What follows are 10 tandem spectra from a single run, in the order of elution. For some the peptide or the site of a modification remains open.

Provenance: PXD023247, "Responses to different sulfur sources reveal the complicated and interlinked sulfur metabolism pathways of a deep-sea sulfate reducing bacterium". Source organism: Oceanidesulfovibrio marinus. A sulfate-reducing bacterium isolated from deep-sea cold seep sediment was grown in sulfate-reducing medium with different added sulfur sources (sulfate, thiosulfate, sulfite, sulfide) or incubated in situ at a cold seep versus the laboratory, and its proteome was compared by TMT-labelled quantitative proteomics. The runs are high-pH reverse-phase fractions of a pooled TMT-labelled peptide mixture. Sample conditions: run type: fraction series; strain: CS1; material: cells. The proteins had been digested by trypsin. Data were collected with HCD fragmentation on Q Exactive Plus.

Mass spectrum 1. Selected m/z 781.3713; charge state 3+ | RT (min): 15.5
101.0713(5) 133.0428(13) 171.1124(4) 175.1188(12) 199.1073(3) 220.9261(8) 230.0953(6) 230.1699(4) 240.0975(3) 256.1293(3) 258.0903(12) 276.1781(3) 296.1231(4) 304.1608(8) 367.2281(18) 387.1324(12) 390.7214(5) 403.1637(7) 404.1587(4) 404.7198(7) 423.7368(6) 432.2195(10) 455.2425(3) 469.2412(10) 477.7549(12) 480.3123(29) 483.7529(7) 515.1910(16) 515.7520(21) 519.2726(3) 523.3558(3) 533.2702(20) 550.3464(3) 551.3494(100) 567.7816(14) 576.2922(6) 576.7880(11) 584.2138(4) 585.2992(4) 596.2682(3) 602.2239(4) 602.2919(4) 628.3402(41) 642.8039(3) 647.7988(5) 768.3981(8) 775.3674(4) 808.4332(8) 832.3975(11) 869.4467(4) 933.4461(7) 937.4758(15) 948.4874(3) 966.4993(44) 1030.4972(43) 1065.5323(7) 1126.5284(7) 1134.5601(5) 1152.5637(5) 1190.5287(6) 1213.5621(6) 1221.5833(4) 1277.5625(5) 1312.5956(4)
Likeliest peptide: [TMT6plex]-HIAPC[Carbamidomethyl]EQSC[Carbamidomethyl]PTGM[Oxidation]PVQER
Confidence: 99%
Runners-up: none
Matched peaks:
101.0713(5)(Imm-Q) 133.0428(13)(Imm-C(cam)) 171.1124(4)(int. PT-CO) 175.1188(12)(y1) 199.1073(3)(int. PT) 220.9261(8)(n/a) 230.0953(6)(int. PC[Carbamidomethyl]-CO) 230.1699(4)(tag ion) 240.0975(3)(n/a) 256.1293(3)(int. PTG) 258.0903(12)(int. PC[Carbamidomethyl]) 276.1781(3)(b3 2+) 296.1231(4)(n/a) 304.1608(8)(y2) 367.2281(18)(b1) 387.1324(12)(int. PC[Carbamidomethyl]E) 390.7214(5)(n/a) 403.1637(7)(int. PTGM[Oxidation]) 404.1587(4)(n/a) 404.7198(7)(b5 2+) 423.7368(6)(n/a) 432.2195(10)(y3) 455.2425(3)(n/a) 469.2412(10)(b6 2+) 477.7549(12)(n/a) 480.3123(29)(b2) 483.7529(7)(y9-CH4SO 2+) 515.1910(16)(int. PC[Carbamidomethyl]EQ) 515.7520(21)(y9 2+) 519.2726(3)(n/a) 523.3558(3)(a3) 533.2702(20)(b7 2+) 550.3464(3)(n/a) 551.3494(100)(b3) 567.7816(14)(b8-H2O 2+) 576.2922(6)(n/a) 576.7880(11)(b8 2+) 584.2138(4)(n/a) 585.2992(4)(n/a) 596.2682(3)(n/a) 602.2239(4)(int. PC[Carbamidomethyl]EQS) 602.2919(4)(n/a) 628.3402(41)(y5) 642.8039(3)(n/a) 647.7988(5)(b9-H2O 2+) 768.3981(8)(y7-CH4SO) 775.3674(4)(n/a) 808.4332(8)(b5) 832.3975(11)(y7) 869.4467(4)(y8-CH4SO) 933.4461(7)(y8) 937.4758(15)(b6) 948.4874(3)(n/a) 966.4993(44)(y9-CH4SO) 1030.4972(43)(y9) 1065.5323(7)(b7) 1126.5284(7)(y10-CH4SO) 1134.5601(5)(b8-H2O) 1152.5637(5)(b8) 1190.5287(6)(y10) 1213.5621(6)(y11-CH4SO) 1221.5833(4)(n/a) 1277.5625(5)(y11) 1312.5956(4)(b9)

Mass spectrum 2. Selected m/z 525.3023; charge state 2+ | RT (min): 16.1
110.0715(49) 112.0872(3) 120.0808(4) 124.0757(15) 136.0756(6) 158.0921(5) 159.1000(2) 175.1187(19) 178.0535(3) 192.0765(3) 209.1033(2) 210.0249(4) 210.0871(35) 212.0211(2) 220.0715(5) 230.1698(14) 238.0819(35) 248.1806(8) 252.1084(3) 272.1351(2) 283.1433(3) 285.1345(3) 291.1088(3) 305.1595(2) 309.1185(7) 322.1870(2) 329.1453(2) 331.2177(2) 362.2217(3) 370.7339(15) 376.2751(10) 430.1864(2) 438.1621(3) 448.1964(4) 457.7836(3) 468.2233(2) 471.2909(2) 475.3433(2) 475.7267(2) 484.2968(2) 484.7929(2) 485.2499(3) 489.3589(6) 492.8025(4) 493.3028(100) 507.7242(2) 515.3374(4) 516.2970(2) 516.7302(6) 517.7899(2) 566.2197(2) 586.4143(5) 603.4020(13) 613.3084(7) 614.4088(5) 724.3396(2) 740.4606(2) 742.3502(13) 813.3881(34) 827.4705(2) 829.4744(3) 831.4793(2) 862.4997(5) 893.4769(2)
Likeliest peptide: [TMT6plex]-TLAVM[Oxidation]NR
Confidence: 90%
Runners-up: none
Matched peaks:
110.0715(49)(n/a) 112.0872(3)(Imm-R-NH3) 120.0808(4)(n/a) 124.0757(15)(n/a) 136.0756(6)(n/a) 158.0921(5)(y1-NH3) 159.1000(2)(n/a) 175.1187(19)(y1) 178.0535(3)(n/a) 192.0765(3)(n/a) 209.1033(2)(n/a) 210.0249(4)(n/a) 210.0871(35)(n/a) 212.0211(2)(n/a) 220.0715(5)(n/a) 230.1698(14)(tag ion) 238.0819(35)(n/a) 248.1806(8)(n/a) 252.1084(3)(n/a) 272.1351(2)(y2-NH3) 283.1433(3)(n/a) 285.1345(3)(n/a) 291.1088(3)(n/a) 305.1595(2)(n/a) 309.1185(7)(n/a) 322.1870(2)(n/a) 329.1453(2)(n/a) 331.2177(2)(b1) 362.2217(3)(n/a) 370.7339(15)(n/a) 376.2751(10)(n/a) 430.1864(2)(n/a) 438.1621(3)(n/a) 448.1964(4)(n/a) 457.7836(3)(n/a) 468.2233(2)(n/a) 471.2909(2)(n/a) 475.3433(2)(n/a) 475.7267(2)(n/a) 484.2968(2)(n/a) 484.7929(2)(n/a) 485.2499(3)(n/a) 489.3589(6)(n/a) 492.8025(4)(n/a) 493.3028(100)(parent-CH4SO 2+) 507.7242(2)(n/a) 515.3374(4)(b3) 516.2970(2)(parent-H2O 2+) 516.7302(6)(n/a) 517.7899(2)(n/a) 566.2197(2)(n/a) 586.4143(5)(a4) 603.4020(13)(n/a) 613.3084(7)(n/a) 614.4088(5)(b4) 724.3396(2)(n/a) 740.4606(2)(n/a) 742.3502(13)(n/a) 813.3881(34)(n/a) 827.4705(2)(n/a) 829.4744(3)(n/a) 831.4793(2)(n/a) 862.4997(5)(n/a) 893.4769(2)(n/a)

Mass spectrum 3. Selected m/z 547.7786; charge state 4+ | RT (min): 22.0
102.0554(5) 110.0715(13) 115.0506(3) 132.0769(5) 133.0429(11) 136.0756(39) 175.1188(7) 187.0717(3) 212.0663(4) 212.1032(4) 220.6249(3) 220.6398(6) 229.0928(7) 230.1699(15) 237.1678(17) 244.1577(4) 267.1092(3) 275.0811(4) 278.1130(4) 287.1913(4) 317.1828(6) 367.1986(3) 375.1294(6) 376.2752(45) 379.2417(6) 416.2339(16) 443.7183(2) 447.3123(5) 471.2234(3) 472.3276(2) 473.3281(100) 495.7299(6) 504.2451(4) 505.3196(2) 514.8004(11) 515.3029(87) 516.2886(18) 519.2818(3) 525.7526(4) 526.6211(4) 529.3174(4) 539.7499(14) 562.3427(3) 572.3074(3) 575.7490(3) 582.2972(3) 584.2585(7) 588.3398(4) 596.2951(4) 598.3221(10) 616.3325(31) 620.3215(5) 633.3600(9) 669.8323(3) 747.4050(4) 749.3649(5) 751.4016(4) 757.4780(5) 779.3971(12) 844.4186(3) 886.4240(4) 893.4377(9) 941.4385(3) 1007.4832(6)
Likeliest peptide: [TMT6plex]-HC[Carbamidomethyl]GEVEHIFSSGGGEK[TMT6plex]
Confidence: 90%
Runners-up: none
Matched peaks:
102.0554(5)(Imm-E) 110.0715(13)(Imm-H) 115.0506(3)(n/a) 132.0769(5)(n/a) 133.0429(11)(Imm-C(cam)) 136.0756(39)(n/a) 175.1188(7)(n/a) 187.0717(3)(n/a) 212.0663(4)(n/a) 212.1032(4)(n/a) 220.6249(3)(n/a) 220.6398(6)(n/a) 229.0928(7)(n/a) 230.1699(15)(tag ion) 237.1678(17)(n/a) 244.1577(4)(y2-H2O 2+) 267.1092(3)(n/a) 275.0811(4)(n/a) 278.1130(4)(n/a) 287.1913(4)(n/a) 317.1828(6)(n/a) 367.1986(3)(n/a) 375.1294(6)(n/a) 376.2752(45)(y1) 379.2417(6)(n/a) 416.2339(16)(n/a) 443.7183(2)(n/a) 447.3123(5)(n/a) 471.2234(3)(b6 2+) 472.3276(2)(n/a) 473.3281(100)(n/a) 495.7299(6)(n/a) 504.2451(4)(n/a) 505.3196(2)(y2) 514.8004(11)(n/a) 515.3029(87)(n/a) 516.2886(18)(n/a) 519.2818(3)(n/a) 525.7526(4)(n/a) 526.6211(4)(n/a) 529.3174(4)(n/a) 539.7499(14)(b7 2+) 562.3427(3)(y3) 572.3074(3)(n/a) 575.7490(3)(n/a) 582.2972(3)(n/a) 584.2585(7)(n/a) 588.3398(4)(n/a) 596.2951(4)(b8 2+) 598.3221(10)(n/a) 616.3325(31)(n/a) 620.3215(5)(n/a) 633.3600(9)(n/a) 669.8323(3)(b9 2+) 747.4050(4)(n/a) 749.3649(5)(n/a) 751.4016(4)(n/a) 757.4780(5)(n/a) 779.3971(12)(n/a) 844.4186(3)(n/a) 886.4240(4)(n/a) 893.4377(9)(n/a) 941.4385(3)(b6) 1007.4832(6)(n/a)

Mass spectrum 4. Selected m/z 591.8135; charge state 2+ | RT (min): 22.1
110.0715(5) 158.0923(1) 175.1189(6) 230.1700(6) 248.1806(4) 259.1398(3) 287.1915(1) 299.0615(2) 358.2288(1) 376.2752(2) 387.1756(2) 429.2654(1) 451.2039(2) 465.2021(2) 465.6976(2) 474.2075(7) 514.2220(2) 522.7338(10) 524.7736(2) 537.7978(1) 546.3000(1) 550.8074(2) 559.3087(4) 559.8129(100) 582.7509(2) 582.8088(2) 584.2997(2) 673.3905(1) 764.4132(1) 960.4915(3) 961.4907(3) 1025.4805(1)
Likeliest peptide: [TMT6plex]-GAAMLSM[Oxidation]TR
Confidence: 75%
Runners-up: [TMT6plex]-GAAM[Oxidation]LSMTR, probability 10%
Matched peaks (best match):
110.0715(5)(n/a) 158.0923(1)(y1-NH3) 175.1189(6)(y1) 230.1700(6)(tag ion) 248.1806(4)(n/a) 259.1398(3)(y2-NH3) 287.1915(1)(b1) 299.0615(2)(n/a) 358.2288(1)(b2) 376.2752(2)(n/a) 387.1756(2)(n/a) 429.2654(1)(b3) 451.2039(2)(n/a) 465.2021(2)(n/a) 465.6976(2)(n/a) 474.2075(7)(n/a) 514.2220(2)(n/a) 522.7338(10)(n/a) 524.7736(2)(n/a) 537.7978(1)(n/a) 546.3000(1)(n/a) 550.8074(2)(n/a) 559.3087(4)(n/a) 559.8129(100)(parent-CH4SO 2+) 582.7509(2)(n/a) 582.8088(2)(parent-H2O 2+) 584.2997(2)(n/a) 673.3905(1)(b5) 764.4132(1)(n/a) 960.4915(3)(n/a) 961.4907(3)(n/a) 1025.4805(1)(n/a)

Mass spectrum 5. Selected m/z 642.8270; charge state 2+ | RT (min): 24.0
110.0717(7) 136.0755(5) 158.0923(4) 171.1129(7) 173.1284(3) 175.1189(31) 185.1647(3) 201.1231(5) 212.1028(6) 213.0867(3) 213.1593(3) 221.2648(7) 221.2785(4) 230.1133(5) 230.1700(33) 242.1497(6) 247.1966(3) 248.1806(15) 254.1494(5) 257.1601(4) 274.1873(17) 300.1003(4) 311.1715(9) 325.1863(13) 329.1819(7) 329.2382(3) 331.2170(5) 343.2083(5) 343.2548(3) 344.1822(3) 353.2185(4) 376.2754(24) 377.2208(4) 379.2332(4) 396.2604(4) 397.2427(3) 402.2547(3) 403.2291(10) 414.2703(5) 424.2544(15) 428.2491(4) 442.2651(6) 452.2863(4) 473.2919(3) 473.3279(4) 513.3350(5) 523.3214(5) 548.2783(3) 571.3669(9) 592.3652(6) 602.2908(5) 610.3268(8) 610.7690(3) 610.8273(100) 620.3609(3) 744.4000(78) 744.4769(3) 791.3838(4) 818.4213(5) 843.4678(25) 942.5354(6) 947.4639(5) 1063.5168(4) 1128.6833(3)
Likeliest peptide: [TMT6plex]-TAAFM[Oxidation]DEVR
Confidence: 90%
Runners-up: none
Matched peaks:
110.0717(7)(n/a) 136.0755(5)(n/a) 158.0923(4)(y1-NH3) 171.1129(7)(n/a) 173.1284(3)(n/a) 175.1189(31)(y1) 185.1647(3)(n/a) 201.1231(5)(n/a) 212.1028(6)(n/a) 213.0867(3)(n/a) 213.1593(3)(n/a) 221.2648(7)(n/a) 221.2785(4)(n/a) 230.1133(5)(n/a) 230.1700(33)(tag ion) 242.1497(6)(n/a) 247.1966(3)(n/a) 248.1806(15)(n/a) 254.1494(5)(n/a) 257.1601(4)(y2-NH3) 274.1873(17)(y2) 300.1003(4)(n/a) 311.1715(9)(n/a) 325.1863(13)(n/a) 329.1819(7)(n/a) 329.2382(3)(n/a) 331.2170(5)(b1) 343.2083(5)(n/a) 343.2548(3)(n/a) 344.1822(3)(n/a) 353.2185(4)(n/a) 376.2754(24)(n/a) 377.2208(4)(n/a) 379.2332(4)(n/a) 396.2604(4)(n/a) 397.2427(3)(n/a) 402.2547(3)(b2) 403.2291(10)(y3) 414.2703(5)(n/a) 424.2544(15)(n/a) 428.2491(4)(n/a) 442.2651(6)(n/a) 452.2863(4)(n/a) 473.2919(3)(b3) 473.3279(4)(n/a) 513.3350(5)(n/a) 523.3214(5)(n/a) 548.2783(3)(n/a) 571.3669(9)(n/a) 592.3652(6)(a4) 602.2908(5)(n/a) 610.3268(8)(n/a) 610.7690(3)(n/a) 610.8273(100)(parent-CH4SO 2+) 620.3609(3)(b4) 744.4000(78)(n/a) 744.4769(3)(n/a) 791.3838(4)(n/a) 818.4213(5)(b6-CH4SO) 843.4678(25)(n/a) 942.5354(6)(n/a) 947.4639(5)(b7-CH4SO) 1063.5168(4)(n/a) 1128.6833(3)(n/a)

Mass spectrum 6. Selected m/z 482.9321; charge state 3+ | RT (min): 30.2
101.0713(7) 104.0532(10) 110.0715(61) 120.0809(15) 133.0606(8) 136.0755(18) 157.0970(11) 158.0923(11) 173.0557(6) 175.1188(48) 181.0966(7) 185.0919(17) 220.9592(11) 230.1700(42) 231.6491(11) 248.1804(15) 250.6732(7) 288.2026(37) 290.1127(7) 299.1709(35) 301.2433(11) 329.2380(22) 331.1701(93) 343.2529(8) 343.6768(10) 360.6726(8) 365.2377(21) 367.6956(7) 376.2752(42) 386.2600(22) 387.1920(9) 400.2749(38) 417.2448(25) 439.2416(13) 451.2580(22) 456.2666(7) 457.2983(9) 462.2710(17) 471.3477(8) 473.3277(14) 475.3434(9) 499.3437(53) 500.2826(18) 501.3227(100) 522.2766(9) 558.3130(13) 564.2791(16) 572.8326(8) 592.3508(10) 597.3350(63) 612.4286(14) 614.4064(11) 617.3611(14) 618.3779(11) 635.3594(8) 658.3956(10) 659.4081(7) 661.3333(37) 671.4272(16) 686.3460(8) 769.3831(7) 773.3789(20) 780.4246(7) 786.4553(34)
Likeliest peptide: [TMT6plex]-VATLGDPM[Oxidation]EIR
Confidence: 99%
Runners-up: none
Matched peaks:
101.0713(7)(n/a) 104.0532(10)(Imm-M) 110.0715(61)(n/a) 120.0809(15)(n/a) 133.0606(8)(n/a) 136.0755(18)(n/a) 157.0970(11)(n/a) 158.0923(11)(y1-NH3) 173.0557(6)(int. GD) 175.1188(48)(y1) 181.0966(7)(n/a) 185.0919(17)(n/a) 220.9592(11)(n/a) 230.1700(42)(tag ion) 231.6491(11)(n/a) 248.1804(15)(n/a) 250.6732(7)(n/a) 288.2026(37)(y2) 290.1127(7)(n/a) 299.1709(35)(y5-CH4SO 2+) 301.2433(11)(a1) 329.2380(22)(b1) 331.1701(93)(y5 2+) 343.2529(8)(n/a) 343.6768(10)(n/a) 360.6726(8)(n/a) 365.2377(21)(n/a) 367.6956(7)(n/a) 376.2752(42)(n/a) 386.2600(22)(n/a) 387.1920(9)(n/a) 400.2749(38)(b2) 417.2448(25)(y3) 439.2416(13)(n/a) 451.2580(22)(n/a) 456.2666(7)(n/a) 457.2983(9)(n/a) 462.2710(17)(n/a) 471.3477(8)(n/a) 473.3277(14)(a3) 475.3434(9)(n/a) 499.3437(53)(n/a) 500.2826(18)(y4-CH4SO) 501.3227(100)(b3) 522.2766(9)(n/a) 558.3130(13)(n/a) 564.2791(16)(y4) 572.8326(8)(n/a) 592.3508(10)(n/a) 597.3350(63)(y5-CH4SO) 612.4286(14)(n/a) 614.4064(11)(b4) 617.3611(14)(n/a) 618.3779(11)(n/a) 635.3594(8)(n/a) 658.3956(10)(n/a) 659.4081(7)(n/a) 661.3333(37)(y5) 671.4272(16)(b5) 686.3460(8)(n/a) 769.3831(7)(y7-CH4SO) 773.3789(20)(n/a) 780.4246(7)(n/a) 786.4553(34)(b6)

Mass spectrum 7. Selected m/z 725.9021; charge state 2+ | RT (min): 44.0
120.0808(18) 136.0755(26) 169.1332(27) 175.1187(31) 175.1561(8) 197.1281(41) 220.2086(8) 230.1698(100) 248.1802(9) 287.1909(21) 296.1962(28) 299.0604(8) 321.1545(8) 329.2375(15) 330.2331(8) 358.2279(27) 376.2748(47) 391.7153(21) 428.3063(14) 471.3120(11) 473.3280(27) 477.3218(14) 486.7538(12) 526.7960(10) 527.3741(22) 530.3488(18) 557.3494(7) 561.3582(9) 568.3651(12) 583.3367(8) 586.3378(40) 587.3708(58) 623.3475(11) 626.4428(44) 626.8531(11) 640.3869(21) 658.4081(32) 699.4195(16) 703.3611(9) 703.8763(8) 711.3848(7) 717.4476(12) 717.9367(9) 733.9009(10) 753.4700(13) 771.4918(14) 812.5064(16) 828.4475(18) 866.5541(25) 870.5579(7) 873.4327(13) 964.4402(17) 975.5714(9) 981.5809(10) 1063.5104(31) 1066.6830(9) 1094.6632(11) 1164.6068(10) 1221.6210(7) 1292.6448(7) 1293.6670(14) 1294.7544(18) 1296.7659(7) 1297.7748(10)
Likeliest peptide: [TMT6plex]-GPALMELATYR
Confidence: 90%
Runners-up: none
Matched peaks:
120.0808(18)(n/a) 136.0755(26)(Imm-Y) 169.1332(27)(n/a) 175.1187(31)(y1) 175.1561(8)(n/a) 197.1281(41)(n/a) 220.2086(8)(n/a) 230.1698(100)(tag ion) 248.1802(9)(n/a) 287.1909(21)(b1) 296.1962(28)(n/a) 299.0604(8)(n/a) 321.1545(8)(y2-NH3) 329.2375(15)(n/a) 330.2331(8)(n/a) 358.2279(27)(n/a) 376.2748(47)(n/a) 391.7153(21)(n/a) 428.3063(14)(n/a) 471.3120(11)(n/a) 473.3280(27)(n/a) 477.3218(14)(n/a) 486.7538(12)(n/a) 526.7960(10)(n/a) 527.3741(22)(n/a) 530.3488(18)(n/a) 557.3494(7)(n/a) 561.3582(9)(n/a) 568.3651(12)(b4) 583.3367(8)(n/a) 586.3378(40)(n/a) 587.3708(58)(n/a) 623.3475(11)(y5) 626.4428(44)(n/a) 626.8531(11)(n/a) 640.3869(21)(n/a) 658.4081(32)(n/a) 699.4195(16)(n/a) 703.3611(9)(n/a) 703.8763(8)(n/a) 711.3848(7)(n/a) 717.4476(12)(n/a) 717.9367(9)(n/a) 733.9009(10)(n/a) 753.4700(13)(n/a) 771.4918(14)(n/a) 812.5064(16)(n/a) 828.4475(18)(b6) 866.5541(25)(n/a) 870.5579(7)(n/a) 873.4327(13)(n/a) 964.4402(17)(n/a) 975.5714(9)(n/a) 981.5809(10)(n/a) 1063.5104(31)(n/a) 1066.6830(9)(n/a) 1094.6632(11)(n/a) 1164.6068(10)(y10) 1221.6210(7)(n/a) 1292.6448(7)(n/a) 1293.6670(14)(n/a) 1294.7544(18)(n/a) 1296.7659(7)(n/a) 1297.7748(10)(n/a)
Likely co-fragmented peptide: [TMT6plex]-QLDLLYTK[TMT6plex] [z=2] - 376.2748 is y1 | 471.3120 is b2 | 477.3218 is y2 | 586.3378 is b3 | 640.3869 is y3 | 699.4195 is b4 | 753.4700 is y4 | 812.5064 is b5 | 866.5541 is y5 | 975.5714 is b6 | 981.5809 is y6 | 1094.6632 is y7

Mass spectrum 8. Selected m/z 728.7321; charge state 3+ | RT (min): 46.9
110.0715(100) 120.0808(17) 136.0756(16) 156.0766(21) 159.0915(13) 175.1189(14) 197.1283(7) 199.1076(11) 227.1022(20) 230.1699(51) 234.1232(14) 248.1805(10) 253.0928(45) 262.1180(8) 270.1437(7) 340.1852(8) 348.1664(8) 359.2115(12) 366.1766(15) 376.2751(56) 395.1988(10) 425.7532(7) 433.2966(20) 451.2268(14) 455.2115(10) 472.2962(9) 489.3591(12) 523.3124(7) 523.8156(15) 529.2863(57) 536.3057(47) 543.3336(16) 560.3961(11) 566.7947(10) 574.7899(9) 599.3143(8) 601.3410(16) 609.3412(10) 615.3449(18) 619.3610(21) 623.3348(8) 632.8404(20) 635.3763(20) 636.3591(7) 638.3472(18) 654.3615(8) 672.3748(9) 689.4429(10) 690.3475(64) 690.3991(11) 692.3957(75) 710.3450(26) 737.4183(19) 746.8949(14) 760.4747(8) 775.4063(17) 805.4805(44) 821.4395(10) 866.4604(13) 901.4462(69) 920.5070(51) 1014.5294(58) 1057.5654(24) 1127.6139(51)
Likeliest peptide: [TMT6plex]-EIEANDLIHDLGVC[Carbamidomethyl]K[TMT6plex]
Confidence: 99%
Runners-up: none
Matched peaks:
110.0715(100)(Imm-H) 120.0808(17)(n/a) 136.0756(16)(n/a) 156.0766(21)(n/a) 159.0915(13)(n/a) 175.1189(14)(n/a) 197.1283(7)(n/a) 199.1076(11)(n/a) 227.1022(20)(n/a) 230.1699(51)(tag ion) 234.1232(14)(n/a) 248.1805(10)(n/a) 253.0928(45)(int. HD) 262.1180(8)(n/a) 270.1437(7)(n/a) 340.1852(8)(n/a) 348.1664(8)(n/a) 359.2115(12)(b1) 366.1766(15)(int. IHD) 376.2751(56)(y1) 395.1988(10)(n/a) 425.7532(7)(n/a) 433.2966(20)(n/a) 451.2268(14)(n/a) 455.2115(10)(n/a) 472.2962(9)(b2) 489.3591(12)(n/a) 523.3124(7)(n/a) 523.8156(15)(n/a) 529.2863(57)(y7 2+) 536.3057(47)(y2) 543.3336(16)(n/a) 560.3961(11)(n/a) 566.7947(10)(n/a) 574.7899(9)(n/a) 599.3143(8)(n/a) 601.3410(16)(b3) 609.3412(10)(n/a) 615.3449(18)(n/a) 619.3610(21)(n/a) 623.3348(8)(n/a) 632.8404(20)(b9 2+) 635.3763(20)(y3) 636.3591(7)(n/a) 638.3472(18)(n/a) 654.3615(8)(b4-H2O) 672.3748(9)(b4) 689.4429(10)(n/a) 690.3475(64)(b10 2+) 690.3991(11)(n/a) 692.3957(75)(y4) 710.3450(26)(n/a) 737.4183(19)(n/a) 746.8949(14)(b11 2+) 760.4747(8)(n/a) 775.4063(17)(b12 2+) 805.4805(44)(y5) 821.4395(10)(n/a) 866.4604(13)(n/a) 901.4462(69)(b6) 920.5070(51)(y6) 1014.5294(58)(b7) 1057.5654(24)(y7) 1127.6139(51)(b8)
Likely co-fragmented peptide: [TMT6plex]-SGYVVNLTDWMAGEGK[TMT6plex] [z=3] - 433.2966 is y2 | 619.3610 is y4 | 636.3591 is b4 | 690.3991 is y5 | 821.4395 is y6

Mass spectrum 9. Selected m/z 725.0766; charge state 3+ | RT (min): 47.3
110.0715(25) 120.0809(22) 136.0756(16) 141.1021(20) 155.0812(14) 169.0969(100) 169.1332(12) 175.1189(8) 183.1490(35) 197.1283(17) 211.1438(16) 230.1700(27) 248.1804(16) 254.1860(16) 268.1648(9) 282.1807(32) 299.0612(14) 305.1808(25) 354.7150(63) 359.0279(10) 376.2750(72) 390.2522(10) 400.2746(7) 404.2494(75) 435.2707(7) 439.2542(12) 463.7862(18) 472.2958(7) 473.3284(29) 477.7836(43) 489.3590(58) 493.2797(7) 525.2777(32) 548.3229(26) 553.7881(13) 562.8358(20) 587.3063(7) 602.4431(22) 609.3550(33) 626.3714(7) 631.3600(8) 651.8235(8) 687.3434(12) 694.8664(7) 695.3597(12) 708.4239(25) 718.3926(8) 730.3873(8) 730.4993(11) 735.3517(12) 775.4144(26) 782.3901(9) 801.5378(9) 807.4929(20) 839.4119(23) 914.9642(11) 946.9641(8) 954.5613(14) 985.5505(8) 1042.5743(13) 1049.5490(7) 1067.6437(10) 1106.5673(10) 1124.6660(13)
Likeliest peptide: [TMT6plex]-LEHVVFLGPLGSM[Oxidation]GDK[TMT6plex]
Confidence: 99%
Runners-up: none
Matched peaks:
110.0715(25)(Imm-H) 120.0809(22)(Imm-F) 136.0756(16)(n/a) 141.1021(20)(n/a) 155.0812(14)(int. GP) 169.0969(100)(n/a) 169.1332(12)(n/a) 175.1189(8)(n/a) 183.1490(35)(int. PL-CO) 197.1283(17)(n/a) 211.1438(16)(int. PL) 230.1700(27)(tag ion) 248.1804(16)(n/a) 254.1860(16)(n/a) 268.1648(9)(int. LGP) 282.1807(32)(n/a) 299.0612(14)(n/a) 305.1808(25)(b3 2+) 354.7150(63)(b4 2+) 359.0279(10)(n/a) 376.2750(72)(y1) 390.2522(10)(n/a) 400.2746(7)(n/a) 404.2494(75)(b5 2+) 435.2707(7)(n/a) 439.2542(12)(n/a) 463.7862(18)(n/a) 472.2958(7)(b2) 473.3284(29)(n/a) 477.7836(43)(b6 2+) 489.3590(58)(n/a) 493.2797(7)(y8-CH4SO 2+) 525.2777(32)(y8 2+) 548.3229(26)(y3) 553.7881(13)(y9 2+) 562.8358(20)(b8 2+) 587.3063(7)(n/a) 602.4431(22)(n/a) 609.3550(33)(b3) 626.3714(7)(n/a) 631.3600(8)(y4-CH4SO) 651.8235(8)(n/a) 687.3434(12)(n/a) 694.8664(7)(n/a) 695.3597(12)(y4) 708.4239(25)(b4) 718.3926(8)(y5-CH4SO) 730.3873(8)(n/a) 730.4993(11)(n/a) 735.3517(12)(n/a) 775.4144(26)(y6-CH4SO) 782.3901(9)(y5) 801.5378(9)(n/a) 807.4929(20)(b5) 839.4119(23)(y6) 914.9642(11)(n/a) 946.9641(8)(n/a) 954.5613(14)(b6) 985.5505(8)(y8-CH4SO) 1042.5743(13)(y9-CH4SO) 1049.5490(7)(y8) 1067.6437(10)(b7) 1106.5673(10)(y9) 1124.6660(13)(b8)

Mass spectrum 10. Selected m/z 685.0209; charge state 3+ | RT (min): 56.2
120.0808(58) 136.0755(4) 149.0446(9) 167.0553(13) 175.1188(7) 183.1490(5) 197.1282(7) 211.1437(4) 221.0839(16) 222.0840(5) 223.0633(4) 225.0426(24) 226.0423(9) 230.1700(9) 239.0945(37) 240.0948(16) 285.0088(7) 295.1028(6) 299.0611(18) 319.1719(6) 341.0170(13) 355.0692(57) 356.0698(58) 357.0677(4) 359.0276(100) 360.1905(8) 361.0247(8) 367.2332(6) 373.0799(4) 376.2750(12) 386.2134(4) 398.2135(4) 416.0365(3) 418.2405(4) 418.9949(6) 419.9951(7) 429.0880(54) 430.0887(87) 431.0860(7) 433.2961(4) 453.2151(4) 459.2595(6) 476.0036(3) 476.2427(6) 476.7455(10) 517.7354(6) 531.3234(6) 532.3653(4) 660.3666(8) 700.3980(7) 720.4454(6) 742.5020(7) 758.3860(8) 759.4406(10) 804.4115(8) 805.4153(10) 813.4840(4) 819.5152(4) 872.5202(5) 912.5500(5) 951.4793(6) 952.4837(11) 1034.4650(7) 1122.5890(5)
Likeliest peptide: [TMT6plex]-ALGDDGM[Oxidation]EFLVELVGSR
Confidence: 90%
Runners-up: none
Matched peaks:
120.0808(58)(Imm-F) 136.0755(4)(n/a) 149.0446(9)(n/a) 167.0553(13)(n/a) 175.1188(7)(y1) 183.1490(5)(n/a) 197.1282(7)(n/a) 211.1437(4)(n/a) 221.0839(16)(n/a) 222.0840(5)(n/a) 223.0633(4)(n/a) 225.0426(24)(n/a) 226.0423(9)(n/a) 230.1700(9)(tag ion) 239.0945(37)(n/a) 240.0948(16)(n/a) 285.0088(7)(n/a) 295.1028(6)(n/a) 299.0611(18)(n/a) 319.1719(6)(y3) 341.0170(13)(n/a) 355.0692(57)(n/a) 356.0698(58)(n/a) 357.0677(4)(n/a) 359.0276(100)(n/a) 360.1905(8)(n/a) 361.0247(8)(n/a) 367.2332(6)(n/a) 373.0799(4)(n/a) 376.2750(12)(n/a) 386.2134(4)(n/a) 398.2135(4)(n/a) 416.0365(3)(n/a) 418.2405(4)(y4) 418.9949(6)(n/a) 419.9951(7)(n/a) 429.0880(54)(n/a) 430.0887(87)(n/a) 431.0860(7)(n/a) 433.2961(4)(n/a) 453.2151(4)(n/a) 459.2595(6)(n/a) 476.0036(3)(n/a) 476.2427(6)(n/a) 476.7455(10)(n/a) 517.7354(6)(n/a) 531.3234(6)(y5) 532.3653(4)(n/a) 660.3666(8)(y6) 700.3980(7)(n/a) 720.4454(6)(n/a) 742.5020(7)(n/a) 758.3860(8)(b6) 759.4406(10)(y7) 804.4115(8)(n/a) 805.4153(10)(n/a) 813.4840(4)(n/a) 819.5152(4)(n/a) 872.5202(5)(y8) 912.5500(5)(n/a) 951.4793(6)(n/a) 952.4837(11)(n/a) 1034.4650(7)(b8) 1122.5890(5)(n/a)